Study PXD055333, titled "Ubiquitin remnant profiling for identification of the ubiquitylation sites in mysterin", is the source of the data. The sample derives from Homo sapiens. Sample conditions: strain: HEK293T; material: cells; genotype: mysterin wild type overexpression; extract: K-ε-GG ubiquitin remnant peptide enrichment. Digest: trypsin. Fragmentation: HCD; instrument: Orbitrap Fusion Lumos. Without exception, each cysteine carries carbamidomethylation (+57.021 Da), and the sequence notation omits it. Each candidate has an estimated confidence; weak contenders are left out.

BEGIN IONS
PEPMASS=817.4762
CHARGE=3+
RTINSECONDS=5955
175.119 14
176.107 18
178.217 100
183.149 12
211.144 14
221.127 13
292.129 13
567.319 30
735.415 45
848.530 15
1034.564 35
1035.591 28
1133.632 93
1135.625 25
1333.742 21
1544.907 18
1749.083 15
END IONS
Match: IPQAALAK(+114.04)PISIPTNLVSLFSR
Chance of being right: 0.60
Next best: other, 0.40
Observed mass: 2449.407 Da
Interpreted peaks:
mz,ion
175.119,y1
183.149,a2
211.144,b2
567.319,y10 2+
1133.632,y10
1333.742,y12